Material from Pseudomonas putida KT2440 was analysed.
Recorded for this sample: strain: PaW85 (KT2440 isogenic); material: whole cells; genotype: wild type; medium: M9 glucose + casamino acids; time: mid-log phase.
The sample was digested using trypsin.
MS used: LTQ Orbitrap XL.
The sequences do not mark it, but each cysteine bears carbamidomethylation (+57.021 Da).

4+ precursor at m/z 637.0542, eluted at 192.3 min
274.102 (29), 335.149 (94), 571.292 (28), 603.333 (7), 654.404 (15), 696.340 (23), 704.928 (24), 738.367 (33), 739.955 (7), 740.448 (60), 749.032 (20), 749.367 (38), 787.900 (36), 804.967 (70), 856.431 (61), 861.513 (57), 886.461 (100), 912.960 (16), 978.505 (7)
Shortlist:
1) DGQSAMMIHVLQGERELISDCR 90%
Modified residues: only the fixed ones; Precursor mass error: -0.2 ppm; Protein match: Chaperone protein HscA homolog (hscA, Q88PK4); Protein's organism: Pseudomonas putida; Residues whose order the peaks leave open: D1-Q3, S4-A5, L11-D20, C21-R22
Assigned peaks: [(335.149, "y2"), (856.431, "y14(2+)"), (749.367, "y19(3+) isotope"), (787.900, "y13(2+)"), (738.367, "y12(2+)"), (571.292, "y14(3+)"), (696.340, "y17(3+)"), (749.032, "y19(3+)"), (912.960, "y15(2+)"), (978.505, "y16(2+)")]